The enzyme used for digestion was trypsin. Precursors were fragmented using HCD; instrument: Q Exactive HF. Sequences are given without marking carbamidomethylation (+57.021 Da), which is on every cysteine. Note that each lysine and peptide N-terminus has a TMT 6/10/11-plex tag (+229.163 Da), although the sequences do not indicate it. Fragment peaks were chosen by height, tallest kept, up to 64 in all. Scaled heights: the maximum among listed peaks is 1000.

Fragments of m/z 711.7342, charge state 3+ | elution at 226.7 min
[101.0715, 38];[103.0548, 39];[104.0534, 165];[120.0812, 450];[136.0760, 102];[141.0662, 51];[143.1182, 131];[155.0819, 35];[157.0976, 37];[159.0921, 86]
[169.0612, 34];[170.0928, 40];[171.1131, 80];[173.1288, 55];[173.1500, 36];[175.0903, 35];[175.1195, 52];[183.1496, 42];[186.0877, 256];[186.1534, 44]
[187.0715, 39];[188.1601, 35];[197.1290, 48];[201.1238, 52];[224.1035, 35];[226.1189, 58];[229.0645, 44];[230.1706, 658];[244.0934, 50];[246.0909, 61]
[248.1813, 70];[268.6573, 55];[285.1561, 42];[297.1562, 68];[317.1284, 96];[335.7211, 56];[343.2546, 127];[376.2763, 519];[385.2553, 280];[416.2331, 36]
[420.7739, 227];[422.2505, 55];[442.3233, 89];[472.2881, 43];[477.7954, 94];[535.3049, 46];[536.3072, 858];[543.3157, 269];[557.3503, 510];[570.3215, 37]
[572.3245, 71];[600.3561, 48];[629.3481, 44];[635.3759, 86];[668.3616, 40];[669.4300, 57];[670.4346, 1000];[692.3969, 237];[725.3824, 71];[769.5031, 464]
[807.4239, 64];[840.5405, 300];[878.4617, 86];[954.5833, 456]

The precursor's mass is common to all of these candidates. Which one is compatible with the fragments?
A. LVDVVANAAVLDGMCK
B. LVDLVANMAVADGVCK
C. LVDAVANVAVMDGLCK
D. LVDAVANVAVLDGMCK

B, that is, LVDLVANMAVADGVCK. How many b and y ions does each candidate match? 6 for A, 14 for B, 7 for C and 7 for D.

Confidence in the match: almost certain
Fragment assignments:
mz,ion
670.43,b4
536.31,y2
230.17,cleaved tag
376.28,y1
557.35,b3
769.50,b5
954.58,b7
840.54,b6
186.09,int AN
692.40,y4
104.05,immonium M
143.12,int VA-CO
343.25,b1
317.13,int ANM
442.32,b2
878.46,y6
635.38,y3
171.11,int VA
807.42,y5
246.09,int NM
268.66,y2^2
244.09,int ADG
285.16,int VAN
187.07,int AD
157.10,int GV